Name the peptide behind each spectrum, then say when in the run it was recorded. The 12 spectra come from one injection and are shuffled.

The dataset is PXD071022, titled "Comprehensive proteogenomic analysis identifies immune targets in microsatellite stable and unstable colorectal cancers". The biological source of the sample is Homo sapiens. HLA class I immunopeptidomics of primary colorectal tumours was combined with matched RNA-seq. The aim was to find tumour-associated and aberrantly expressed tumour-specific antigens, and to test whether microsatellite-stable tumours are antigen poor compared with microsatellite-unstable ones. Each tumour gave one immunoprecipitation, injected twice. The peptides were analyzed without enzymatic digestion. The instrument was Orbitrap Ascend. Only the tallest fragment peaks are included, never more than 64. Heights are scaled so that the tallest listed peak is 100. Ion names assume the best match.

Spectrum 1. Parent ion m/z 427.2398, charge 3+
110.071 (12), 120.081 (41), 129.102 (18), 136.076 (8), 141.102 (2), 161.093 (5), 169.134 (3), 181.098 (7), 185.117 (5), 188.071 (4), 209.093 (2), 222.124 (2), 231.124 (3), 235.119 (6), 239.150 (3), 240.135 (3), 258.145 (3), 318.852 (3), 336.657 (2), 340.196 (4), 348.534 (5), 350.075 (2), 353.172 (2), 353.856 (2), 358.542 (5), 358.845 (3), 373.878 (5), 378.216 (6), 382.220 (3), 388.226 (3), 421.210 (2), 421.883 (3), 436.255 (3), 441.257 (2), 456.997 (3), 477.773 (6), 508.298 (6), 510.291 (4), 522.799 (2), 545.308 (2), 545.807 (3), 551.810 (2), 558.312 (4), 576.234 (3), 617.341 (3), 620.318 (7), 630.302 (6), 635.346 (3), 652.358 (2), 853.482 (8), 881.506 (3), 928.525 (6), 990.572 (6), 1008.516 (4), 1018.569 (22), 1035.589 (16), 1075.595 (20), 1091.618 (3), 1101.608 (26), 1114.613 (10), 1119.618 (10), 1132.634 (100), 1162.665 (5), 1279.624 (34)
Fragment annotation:
110.07	H immonium
120.08	F immonium
161.09	y2
378.22	y10 3+
382.22	internal RQP
441.26	b7 2+
558.31	y10-NH3 2+
652.36	y6
881.51	b7
990.57	a8
1018.57	b8
1035.59	y9
1091.62	a9
1101.61	b9-H2O
1114.61	y10-H2O
1119.62	b9
1132.63	y10
Candidate: FPVRQPRHTAA [0.95]
tR = 24.1 min

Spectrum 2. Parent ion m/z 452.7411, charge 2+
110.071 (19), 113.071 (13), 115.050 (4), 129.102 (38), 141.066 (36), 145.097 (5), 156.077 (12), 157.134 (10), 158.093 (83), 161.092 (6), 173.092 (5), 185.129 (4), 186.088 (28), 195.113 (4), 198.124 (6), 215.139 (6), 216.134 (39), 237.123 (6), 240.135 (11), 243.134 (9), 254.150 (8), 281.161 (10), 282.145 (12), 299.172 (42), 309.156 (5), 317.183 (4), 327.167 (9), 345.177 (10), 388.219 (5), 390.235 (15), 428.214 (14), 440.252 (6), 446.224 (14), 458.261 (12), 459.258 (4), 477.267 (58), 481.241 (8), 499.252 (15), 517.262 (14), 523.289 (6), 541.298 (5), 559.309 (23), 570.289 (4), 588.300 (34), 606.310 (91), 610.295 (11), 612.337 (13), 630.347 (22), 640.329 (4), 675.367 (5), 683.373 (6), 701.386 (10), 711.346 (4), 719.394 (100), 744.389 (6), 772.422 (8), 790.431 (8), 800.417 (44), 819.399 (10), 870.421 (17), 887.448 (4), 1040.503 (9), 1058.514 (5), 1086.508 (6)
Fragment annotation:
145.10	internal TA-CO
157.13	internal AL-CO
158.09	a2
161.09	y2
173.09	internal TA
185.13	internal AL
186.09	b2
198.12	internal SK-H2O
215.14	internal LE-CO
216.13	internal SK
243.13	internal LE
281.16	b3-H2O
282.15	b3-NH3
299.17	b3
317.18	internal SKT
327.17	internal ESK-H2O
345.18	internal ESK
388.22	internal SKTA
390.24	y4
428.21	b4
446.22	internal ESKT
458.26	internal LESK
459.26	y5-H2O
477.27	y5
588.30	y6-H2O
606.31	y6
701.39	y7-H2O
719.39	y7
744.39	b7
772.42	y8-H2O
790.43	y8
Candidate: NALESKTAA [0.99]
tR = 19.3 min

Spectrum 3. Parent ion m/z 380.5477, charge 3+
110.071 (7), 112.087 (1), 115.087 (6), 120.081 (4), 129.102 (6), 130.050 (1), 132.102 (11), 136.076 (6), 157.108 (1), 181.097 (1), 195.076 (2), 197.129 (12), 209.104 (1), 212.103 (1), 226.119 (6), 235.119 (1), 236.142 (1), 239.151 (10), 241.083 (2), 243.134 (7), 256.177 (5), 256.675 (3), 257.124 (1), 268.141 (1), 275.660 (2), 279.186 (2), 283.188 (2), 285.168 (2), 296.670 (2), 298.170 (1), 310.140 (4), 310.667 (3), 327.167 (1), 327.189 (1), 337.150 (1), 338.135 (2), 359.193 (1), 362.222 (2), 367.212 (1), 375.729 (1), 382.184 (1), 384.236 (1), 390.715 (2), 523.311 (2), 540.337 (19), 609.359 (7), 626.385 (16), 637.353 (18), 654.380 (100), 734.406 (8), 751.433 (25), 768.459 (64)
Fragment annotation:
112.09	R-NH3 immonium
120.08	b2-NH3 2+
132.10	y1
212.10	internal NP
226.12	internal PQ
239.15	b2-NH3
243.13	y2-H2O
256.18	b2
285.17	internal RQ
367.21	b3-NH3
384.24	b3
523.31	b4-NH3
540.34	b4
626.39	a5
637.35	b5-NH3
654.38	b5
734.41	b6-NH3
751.43	b6
Candidate: VRQRNPQEL [0.99]
tR = 20.1 min

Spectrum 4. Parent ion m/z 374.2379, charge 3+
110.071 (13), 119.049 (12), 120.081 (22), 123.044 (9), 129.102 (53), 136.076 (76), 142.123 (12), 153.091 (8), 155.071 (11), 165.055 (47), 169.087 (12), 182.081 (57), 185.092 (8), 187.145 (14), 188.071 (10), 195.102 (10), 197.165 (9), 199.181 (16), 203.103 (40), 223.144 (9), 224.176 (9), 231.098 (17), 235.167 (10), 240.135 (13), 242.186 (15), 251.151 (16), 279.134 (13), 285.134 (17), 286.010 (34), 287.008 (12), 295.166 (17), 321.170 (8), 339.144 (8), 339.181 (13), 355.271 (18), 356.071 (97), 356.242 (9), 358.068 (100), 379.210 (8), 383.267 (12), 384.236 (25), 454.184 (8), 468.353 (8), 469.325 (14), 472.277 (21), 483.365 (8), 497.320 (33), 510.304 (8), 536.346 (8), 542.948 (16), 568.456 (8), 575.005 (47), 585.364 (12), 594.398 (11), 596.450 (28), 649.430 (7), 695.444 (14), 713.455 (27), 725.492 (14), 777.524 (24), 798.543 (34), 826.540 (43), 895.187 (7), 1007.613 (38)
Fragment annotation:
136.08	Y immonium
182.08	y1
187.15	a2
295.17	y2
355.27	internal LKL
468.35	internal LKLL
472.28	b4
483.37	internal KLKL
536.35	y4
585.36	b5
649.43	y5
695.44	b6-H2O
713.46	b6
777.52	y6
798.54	a7
826.54	b7
1007.61	y8
Candidate: LTEKLKLLY [0.98]
tR = 73.9 min

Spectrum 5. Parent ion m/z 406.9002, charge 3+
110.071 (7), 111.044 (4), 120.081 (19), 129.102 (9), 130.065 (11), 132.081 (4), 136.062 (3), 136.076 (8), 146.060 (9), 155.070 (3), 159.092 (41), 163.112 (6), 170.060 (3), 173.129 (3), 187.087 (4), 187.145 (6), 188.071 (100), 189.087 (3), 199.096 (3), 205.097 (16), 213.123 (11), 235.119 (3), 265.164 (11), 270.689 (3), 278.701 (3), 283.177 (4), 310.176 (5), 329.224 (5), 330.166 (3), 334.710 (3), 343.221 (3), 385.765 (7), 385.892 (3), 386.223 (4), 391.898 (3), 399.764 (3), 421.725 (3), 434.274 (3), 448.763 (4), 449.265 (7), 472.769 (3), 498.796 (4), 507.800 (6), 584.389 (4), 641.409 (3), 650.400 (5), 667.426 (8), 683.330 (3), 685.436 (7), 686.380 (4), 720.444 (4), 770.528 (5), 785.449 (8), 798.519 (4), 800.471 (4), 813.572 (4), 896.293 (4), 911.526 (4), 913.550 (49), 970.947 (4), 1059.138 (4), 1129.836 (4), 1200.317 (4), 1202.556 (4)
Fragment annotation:
159.09	W immonium
187.09	y1-H2O
205.10	y1
330.17	internal TLD
334.71	b6-NH3 2+
343.22	b6 2+
399.76	b7 2+
448.76	b8-NH3 2+
498.80	b9-H2O 2+
507.80	b9 2+
584.39	b5
667.43	b6-H2O
685.44	b6
770.53	a7
798.52	b7
913.55	b8
Candidate: KVRSLTLDTW [0.99]
tR = 72.3 min

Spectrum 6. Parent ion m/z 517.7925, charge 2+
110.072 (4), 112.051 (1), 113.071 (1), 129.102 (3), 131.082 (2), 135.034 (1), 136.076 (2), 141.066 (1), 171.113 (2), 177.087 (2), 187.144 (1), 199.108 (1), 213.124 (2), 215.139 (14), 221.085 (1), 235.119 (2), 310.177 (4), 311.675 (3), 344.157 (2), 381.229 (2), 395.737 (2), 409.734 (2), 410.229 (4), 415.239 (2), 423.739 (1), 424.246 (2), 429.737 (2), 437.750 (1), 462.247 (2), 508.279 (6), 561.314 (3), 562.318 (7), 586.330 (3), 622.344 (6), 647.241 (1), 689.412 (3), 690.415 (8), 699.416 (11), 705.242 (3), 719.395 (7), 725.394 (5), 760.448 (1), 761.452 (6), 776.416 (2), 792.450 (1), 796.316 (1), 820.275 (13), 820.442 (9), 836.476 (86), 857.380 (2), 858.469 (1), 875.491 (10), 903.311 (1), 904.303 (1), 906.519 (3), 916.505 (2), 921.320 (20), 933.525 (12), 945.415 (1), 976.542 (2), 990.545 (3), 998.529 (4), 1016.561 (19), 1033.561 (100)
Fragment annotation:
110.07	H immonium
171.11	a2
199.11	b2
215.14	y2
409.73	y7-H2O 2+
410.23	y7-NH3 2+
586.33	y5
699.42	y6
719.40	internal PHLRSQ
792.45	a7
820.44	b7
836.48	y7
916.51	y8-NH3
933.53	y8
Candidate: TPHLRSQPV [0.99]
Further peaks fit a co-eluting peptide: GTNAKVRTW (2+, m/z 516.78): b4 344.16, y3 462.25, y4 561.31, y5 689.41, y6 760.45
tR = 28.5 min

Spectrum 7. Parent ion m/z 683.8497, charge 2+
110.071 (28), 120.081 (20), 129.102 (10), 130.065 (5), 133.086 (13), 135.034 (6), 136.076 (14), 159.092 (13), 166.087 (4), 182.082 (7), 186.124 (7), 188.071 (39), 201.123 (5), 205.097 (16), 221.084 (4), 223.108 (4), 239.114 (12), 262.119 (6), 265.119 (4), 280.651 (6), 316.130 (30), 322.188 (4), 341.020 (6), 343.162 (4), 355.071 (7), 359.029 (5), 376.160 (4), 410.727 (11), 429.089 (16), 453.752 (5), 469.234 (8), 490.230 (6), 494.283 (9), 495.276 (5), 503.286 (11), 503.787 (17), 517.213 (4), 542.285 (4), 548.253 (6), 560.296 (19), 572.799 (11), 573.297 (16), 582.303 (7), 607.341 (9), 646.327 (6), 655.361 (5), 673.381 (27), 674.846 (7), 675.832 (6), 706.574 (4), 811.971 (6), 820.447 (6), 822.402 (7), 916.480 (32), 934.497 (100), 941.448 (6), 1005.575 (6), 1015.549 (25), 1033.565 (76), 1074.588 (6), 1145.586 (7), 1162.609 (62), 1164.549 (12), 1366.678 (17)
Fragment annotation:
110.07	H immonium
120.08	F immonium
159.09	W immonium
205.10	y1
239.11	b2
262.12	internal FN
280.65	b5 2+
316.13	y2-H2O
322.19	internal IAH
343.16	internal NVE
410.73	b7 2+
490.23	internal FNVE
542.29	b5-H2O
560.30	b5
572.80	b10-H2O 2+
573.30	b10-NH3 2+
655.36	b6-H2O
673.38	b6
674.85	p-H2O 2+
820.45	b7
916.48	b8-H2O
934.50	b8
1015.55	b9-H2O
1033.57	b9
1145.59	b10-NH3
1162.61	b10
Candidate: HTIAHLFNVEW [0.99]
tR = 102.1 min

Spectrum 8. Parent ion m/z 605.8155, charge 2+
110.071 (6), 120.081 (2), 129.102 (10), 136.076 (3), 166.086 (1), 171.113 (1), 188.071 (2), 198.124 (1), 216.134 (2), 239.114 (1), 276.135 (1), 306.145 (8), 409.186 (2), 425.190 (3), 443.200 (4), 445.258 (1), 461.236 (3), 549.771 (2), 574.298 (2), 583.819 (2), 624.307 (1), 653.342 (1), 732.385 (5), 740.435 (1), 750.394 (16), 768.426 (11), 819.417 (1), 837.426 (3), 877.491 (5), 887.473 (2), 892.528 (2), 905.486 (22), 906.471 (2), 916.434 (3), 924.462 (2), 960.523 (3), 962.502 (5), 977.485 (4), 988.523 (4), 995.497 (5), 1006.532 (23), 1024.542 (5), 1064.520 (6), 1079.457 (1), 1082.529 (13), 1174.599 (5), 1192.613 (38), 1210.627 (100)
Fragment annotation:
110.07	H immonium
198.12	b2-H2O
216.13	b2
239.11	internal HT
306.15	y2
425.19	y3-H2O
443.20	y3
445.26	internal PPLH
461.24	b5
653.34	y5
732.39	y6-H2O
740.44	a8
750.39	y6
768.43	b8
819.42	y7-H2O
837.43	y7
877.49	a9
887.47	b9-H2O
905.49	b9
924.46	y8
977.49	y9-H2O
988.52	b10-H2O
995.50	y9
1006.53	b10
1064.52	y10-H2O
1082.53	y10
1210.63	p
Candidate: KSASSPPLHTW [0.99]
tR = 45.7 min

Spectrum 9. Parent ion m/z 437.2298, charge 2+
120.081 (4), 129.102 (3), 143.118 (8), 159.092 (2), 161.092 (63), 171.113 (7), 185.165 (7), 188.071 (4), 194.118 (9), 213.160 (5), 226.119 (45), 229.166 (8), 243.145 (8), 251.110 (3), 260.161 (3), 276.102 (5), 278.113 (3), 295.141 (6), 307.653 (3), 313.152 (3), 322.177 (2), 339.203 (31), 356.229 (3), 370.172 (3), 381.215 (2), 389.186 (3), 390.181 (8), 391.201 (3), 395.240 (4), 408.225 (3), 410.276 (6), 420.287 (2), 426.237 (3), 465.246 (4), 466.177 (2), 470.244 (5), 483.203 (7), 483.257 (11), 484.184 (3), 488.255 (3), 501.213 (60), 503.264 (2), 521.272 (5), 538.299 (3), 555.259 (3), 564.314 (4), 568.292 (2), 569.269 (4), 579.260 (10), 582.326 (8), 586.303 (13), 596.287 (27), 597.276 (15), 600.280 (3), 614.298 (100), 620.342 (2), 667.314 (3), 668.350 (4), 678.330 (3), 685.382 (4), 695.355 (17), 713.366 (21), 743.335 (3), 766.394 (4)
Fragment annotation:
143.12	internal VA-CO
161.09	y2
171.11	internal VA
185.17	internal LV-CO
213.16	internal LV
226.12	internal PQ
260.16	y3
276.10	b3
295.14	internal SPQ-H2O
313.15	internal SPQ
339.20	internal PQL
370.17	internal GSPQ
426.24	internal SPQL
483.20	b5-H2O
484.18	b5-NH3
501.21	b5
586.30	a6
596.29	b6-H2O
597.28	b6-NH3
614.30	b6
695.36	b7-H2O
713.37	b7
766.39	b8-H2O
Candidate: MGSPQLVAA [0.99]
tR = 56.8 min

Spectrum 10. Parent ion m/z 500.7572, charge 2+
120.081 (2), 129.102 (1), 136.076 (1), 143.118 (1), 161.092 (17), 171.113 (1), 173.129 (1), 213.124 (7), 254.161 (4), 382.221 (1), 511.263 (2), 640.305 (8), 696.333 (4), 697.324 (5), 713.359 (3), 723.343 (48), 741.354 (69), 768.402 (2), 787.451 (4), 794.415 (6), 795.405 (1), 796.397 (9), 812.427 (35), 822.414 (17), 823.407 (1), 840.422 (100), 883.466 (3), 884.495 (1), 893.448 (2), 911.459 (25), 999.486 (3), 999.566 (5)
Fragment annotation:
143.12	internal VA-CO
161.09	y2
171.11	internal VA
254.16	b2
382.22	b3
511.26	b4
640.31	b5
713.36	a6
723.34	b6-H2O
741.35	b6
812.43	a7
822.41	b7-H2O
840.42	b7
883.47	a8
893.45	b8-H2O
911.46	b8
Candidate: RPQEETVAA [0.99]
tR = 20.5 min

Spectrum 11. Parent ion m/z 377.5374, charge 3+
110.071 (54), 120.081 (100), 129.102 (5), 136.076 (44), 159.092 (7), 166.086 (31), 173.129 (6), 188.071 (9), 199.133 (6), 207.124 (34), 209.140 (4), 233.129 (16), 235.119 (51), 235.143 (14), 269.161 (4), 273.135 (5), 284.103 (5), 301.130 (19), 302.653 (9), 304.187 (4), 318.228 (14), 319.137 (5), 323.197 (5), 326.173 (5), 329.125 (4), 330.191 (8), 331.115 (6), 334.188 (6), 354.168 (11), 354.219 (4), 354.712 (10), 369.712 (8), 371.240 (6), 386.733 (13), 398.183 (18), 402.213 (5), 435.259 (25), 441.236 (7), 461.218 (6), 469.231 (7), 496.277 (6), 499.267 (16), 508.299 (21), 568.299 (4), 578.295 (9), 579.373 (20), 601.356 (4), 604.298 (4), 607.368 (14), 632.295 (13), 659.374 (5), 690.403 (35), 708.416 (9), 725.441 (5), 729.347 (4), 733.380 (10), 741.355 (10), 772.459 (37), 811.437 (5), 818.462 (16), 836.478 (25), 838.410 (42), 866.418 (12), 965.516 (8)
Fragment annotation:
110.07	H immonium
120.08	F immonium
166.09	y1
304.19	b5 2+
354.71	b6 2+
371.24	b3
508.30	b4
579.37	a5
607.37	b5
690.40	b6-H2O
708.42	b6
818.46	b7-H2O
836.48	b7
965.52	b8
Candidate: LTRHVTQEF [0.99]
Further peaks fit a co-eluting peptide: PYHPHPHVF (3+, m/z 377.52): b3 398.18, y3 402.21, y4 499.27, b5 632.30, b6 729.35, y6 733.38
tR = 36.7 min

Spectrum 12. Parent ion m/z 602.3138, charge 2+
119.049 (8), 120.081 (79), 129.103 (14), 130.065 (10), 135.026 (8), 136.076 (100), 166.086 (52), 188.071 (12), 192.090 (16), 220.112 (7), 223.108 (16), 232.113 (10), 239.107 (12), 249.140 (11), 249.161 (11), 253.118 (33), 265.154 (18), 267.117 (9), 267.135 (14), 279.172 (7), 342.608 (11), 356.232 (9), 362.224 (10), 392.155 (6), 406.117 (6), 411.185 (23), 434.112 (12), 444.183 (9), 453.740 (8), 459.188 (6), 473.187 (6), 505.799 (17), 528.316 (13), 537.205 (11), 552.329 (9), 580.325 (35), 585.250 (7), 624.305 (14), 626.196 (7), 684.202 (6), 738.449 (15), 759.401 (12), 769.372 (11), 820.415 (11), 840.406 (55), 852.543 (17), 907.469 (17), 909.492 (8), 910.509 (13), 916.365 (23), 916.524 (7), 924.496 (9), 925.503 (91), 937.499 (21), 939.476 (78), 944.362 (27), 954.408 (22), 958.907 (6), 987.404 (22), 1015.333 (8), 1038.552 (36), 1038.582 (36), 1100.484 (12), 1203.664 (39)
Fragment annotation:
120.08	F immonium
136.08	Y immonium
166.09	y1
265.15	y2
769.37	b5
840.41	b6
939.48	b7
1038.55	b8
Candidate: KYQYWAVVF [0.99]
tR = 111.1 min